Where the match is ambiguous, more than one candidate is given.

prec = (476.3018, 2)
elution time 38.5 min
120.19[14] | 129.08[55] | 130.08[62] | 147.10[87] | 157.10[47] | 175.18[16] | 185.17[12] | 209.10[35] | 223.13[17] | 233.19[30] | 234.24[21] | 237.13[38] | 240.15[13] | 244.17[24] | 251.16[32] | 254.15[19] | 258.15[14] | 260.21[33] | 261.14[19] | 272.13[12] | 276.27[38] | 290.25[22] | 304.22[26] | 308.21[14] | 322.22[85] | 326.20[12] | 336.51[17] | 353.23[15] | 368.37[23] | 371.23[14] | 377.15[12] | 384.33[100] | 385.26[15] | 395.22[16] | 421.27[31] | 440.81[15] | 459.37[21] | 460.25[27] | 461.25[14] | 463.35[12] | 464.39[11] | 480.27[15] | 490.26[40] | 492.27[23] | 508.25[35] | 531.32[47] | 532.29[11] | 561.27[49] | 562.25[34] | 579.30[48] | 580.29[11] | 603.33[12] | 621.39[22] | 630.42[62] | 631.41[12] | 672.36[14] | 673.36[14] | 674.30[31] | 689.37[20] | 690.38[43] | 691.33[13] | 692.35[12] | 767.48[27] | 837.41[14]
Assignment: ALHVASLIK (prob. 99%)
Mods: none
Molecular formula: C44H78N12O11
Matched intensity: 46%
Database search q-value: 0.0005
From protein: Aldehyde dehydrogenase 1A1 (ALDH1A1, P00352)
Taxon: Homo sapiens
Observed mass: 950.589 Da
Fragment ions: 129.08 y1-H2O; 147.10 y1; 157.10 a2; 185.17 b2; 260.21 y2; 304.22 b3-H2O; 322.22 b3; 384.33 y7^2; 421.27 b4; 440.81 y8^2; 460.25 y4; 492.27 b5; 531.32 y5; 532.29 y5+i; 561.27 b6-H2O; 579.30 b6; 580.29 b6+i; 630.42 y6; 631.41 y6+i; 767.48 y7

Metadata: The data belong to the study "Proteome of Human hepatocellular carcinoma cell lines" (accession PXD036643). The sample was obtained from Homo sapiens. The peptides come from proteins digested with trypsin. Instrument = Q Exactive HF; fragmentation = HCD. Fragments were measured at unit resolution, so match them within 0.5 m/z.